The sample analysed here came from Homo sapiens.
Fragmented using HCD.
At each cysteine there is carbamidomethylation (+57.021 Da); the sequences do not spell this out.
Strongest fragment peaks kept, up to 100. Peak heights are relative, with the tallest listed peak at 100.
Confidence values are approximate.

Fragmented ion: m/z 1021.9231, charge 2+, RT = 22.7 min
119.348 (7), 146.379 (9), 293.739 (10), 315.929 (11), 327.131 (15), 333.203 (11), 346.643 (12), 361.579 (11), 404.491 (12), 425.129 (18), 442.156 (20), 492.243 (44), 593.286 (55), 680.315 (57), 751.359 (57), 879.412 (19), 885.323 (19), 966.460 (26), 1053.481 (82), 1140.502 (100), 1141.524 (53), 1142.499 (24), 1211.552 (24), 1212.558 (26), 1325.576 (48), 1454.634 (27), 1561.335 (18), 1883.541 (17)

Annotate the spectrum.
- 327.131: b3-H2O
- 442.156: b4-H2O
- 492.243: y4
- 593.286: y5
- 680.315: y6
- 751.359: y7
- 879.412: y8
- 885.323: b8-H2O
- 966.460: y9
- 1053.481: y10
- 1140.502: y11
- 1211.552: y12
- 1212.558: y12 M+1
- 1325.576: y13
- 1454.634: y14

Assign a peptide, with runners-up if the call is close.
ESQDEENASSSQASTSTER (very high, 99%)